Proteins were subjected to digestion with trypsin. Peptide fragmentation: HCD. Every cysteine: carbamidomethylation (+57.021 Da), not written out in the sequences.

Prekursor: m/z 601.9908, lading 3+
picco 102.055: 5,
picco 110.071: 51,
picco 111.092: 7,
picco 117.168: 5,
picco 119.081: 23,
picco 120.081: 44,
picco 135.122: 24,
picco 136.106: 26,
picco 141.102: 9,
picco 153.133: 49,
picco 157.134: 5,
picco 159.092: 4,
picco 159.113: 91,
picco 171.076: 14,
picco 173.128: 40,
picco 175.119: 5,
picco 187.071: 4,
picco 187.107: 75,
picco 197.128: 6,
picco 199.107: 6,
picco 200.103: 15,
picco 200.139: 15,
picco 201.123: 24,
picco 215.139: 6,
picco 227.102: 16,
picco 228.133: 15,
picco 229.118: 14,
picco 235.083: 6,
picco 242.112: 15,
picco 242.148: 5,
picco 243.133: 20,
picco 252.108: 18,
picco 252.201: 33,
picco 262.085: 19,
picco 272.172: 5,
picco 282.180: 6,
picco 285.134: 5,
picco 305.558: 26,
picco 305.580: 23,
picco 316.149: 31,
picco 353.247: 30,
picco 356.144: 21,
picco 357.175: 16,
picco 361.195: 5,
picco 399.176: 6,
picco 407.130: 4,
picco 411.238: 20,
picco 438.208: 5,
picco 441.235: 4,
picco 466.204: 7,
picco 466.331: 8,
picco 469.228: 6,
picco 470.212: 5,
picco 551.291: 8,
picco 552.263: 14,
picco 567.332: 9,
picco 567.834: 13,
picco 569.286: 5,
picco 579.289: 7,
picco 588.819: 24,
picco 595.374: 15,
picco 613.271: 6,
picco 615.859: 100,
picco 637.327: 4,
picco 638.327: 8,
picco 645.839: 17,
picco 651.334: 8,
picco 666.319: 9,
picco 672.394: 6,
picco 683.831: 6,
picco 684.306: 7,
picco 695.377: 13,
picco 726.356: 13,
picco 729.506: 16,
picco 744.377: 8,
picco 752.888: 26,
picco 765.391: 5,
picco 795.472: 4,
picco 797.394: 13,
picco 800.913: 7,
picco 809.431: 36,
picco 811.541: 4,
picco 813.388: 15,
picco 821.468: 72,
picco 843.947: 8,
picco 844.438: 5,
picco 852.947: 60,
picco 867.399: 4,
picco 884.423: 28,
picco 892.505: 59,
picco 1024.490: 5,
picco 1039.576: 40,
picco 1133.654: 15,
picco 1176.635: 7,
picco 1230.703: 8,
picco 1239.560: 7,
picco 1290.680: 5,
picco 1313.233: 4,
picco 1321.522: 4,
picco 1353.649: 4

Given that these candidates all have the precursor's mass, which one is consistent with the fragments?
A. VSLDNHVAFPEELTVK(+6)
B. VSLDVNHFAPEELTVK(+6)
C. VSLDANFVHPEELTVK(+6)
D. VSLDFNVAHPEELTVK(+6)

The answer is VSLDVNHFAPEELTVK(+6), option B. How many b and y ions match? 16 for A, 20 for B, 13 for C and 13 for D.

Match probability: 0.99
Peak assignments:
ion	m/z
y1	153.133
y2	252.201
y3	353.247
y4	466.331
y5	595.374
y7	821.468
y7++	411.238
y8	892.505
y9	1039.576
y10	1176.635
y10++	588.819
y11	1290.680
y11++	645.839
y12++	695.377
y13++	752.888
y14++	809.431
y15++	852.947
b2	187.107
b7	765.391
b13++	726.356
y1-H2O	135.122
y1-NH3	136.106
y11-NH3++	637.327
y13-NH3++	744.377
y14-NH3++	800.913
y15-H2O++	843.947
y15-NH3++	844.438
b3-H2O	282.180
a2	159.113
int SL-CO	173.128
int LT-H2O	197.128
int PE-CO	199.107
int SL	201.123
int LT	215.139
int PE	227.102
int LD	229.118
int EL	243.133
int NH	252.108
int HF	285.134
int SLD	316.149
int PEE	356.144
int NHF	399.176
int DVNH	466.204
int PEEL	469.228
int NHFA	470.212
immonium E	102.055
immonium H	110.071
immonium F	120.081